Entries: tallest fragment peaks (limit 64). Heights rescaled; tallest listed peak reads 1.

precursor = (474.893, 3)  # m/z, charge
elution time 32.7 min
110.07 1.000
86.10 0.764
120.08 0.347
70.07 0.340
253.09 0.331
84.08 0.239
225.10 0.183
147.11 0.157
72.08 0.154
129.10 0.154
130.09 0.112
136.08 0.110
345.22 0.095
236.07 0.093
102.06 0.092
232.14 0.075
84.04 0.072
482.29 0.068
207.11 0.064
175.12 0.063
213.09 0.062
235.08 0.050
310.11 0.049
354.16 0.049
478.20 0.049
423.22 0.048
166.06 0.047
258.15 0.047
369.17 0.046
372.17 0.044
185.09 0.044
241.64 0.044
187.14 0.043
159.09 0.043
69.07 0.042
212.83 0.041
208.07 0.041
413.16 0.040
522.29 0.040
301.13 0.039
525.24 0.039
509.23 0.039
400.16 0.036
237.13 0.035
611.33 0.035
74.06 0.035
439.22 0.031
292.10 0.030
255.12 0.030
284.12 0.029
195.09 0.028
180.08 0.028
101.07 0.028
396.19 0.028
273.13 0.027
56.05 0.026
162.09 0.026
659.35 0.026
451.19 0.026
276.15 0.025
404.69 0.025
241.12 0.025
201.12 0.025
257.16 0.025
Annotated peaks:
147.11: y1 +K
74.06: y1^2+
276.15: y2 +E
423.22: y3 +F
522.29: y4 +V
659.35: y5 +H
253.09: b2 +DH
451.19: b8^2+
129.10: y1-18
130.09: y1-17
258.15: y2-18
235.08: b2-18
225.10: a2
185.09: int. PD-28
213.09: int. PD
237.13: int. VH
284.12: int. PDA
413.16: int. PDAE
70.07: Imm-P
72.08: Imm-V
84.04: Imm-E-18
84.08: Imm-K-17
102.06: Imm-E
110.07: Imm-H
120.08: Imm-F
What it could be:
1. DHPDAEVHVFEK (confidence 99%)
PTMs: none
Molecular formula: C63H91N17O21
Explained intensity: 60%
Cleavages seen: 6 of 11
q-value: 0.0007
Observed mass: 1421.657 Da
Termini: one end was not made by the enzyme
Order taken from the database: D1-H2, P3-V7

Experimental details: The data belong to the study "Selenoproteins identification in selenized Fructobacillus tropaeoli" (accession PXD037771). The sample comes from Fructobacillus tropaeoli. The sample: strain: CRL 2034; material: cell-free extract; medium: MRSf; time: 24 h growth; extract: size-exclusion chromatography selenium peak fraction, trypsin digest. The digest was prepared with trypsin. The mass spectrometer used was Q Exactive HF, with HCD as the fragmentation method.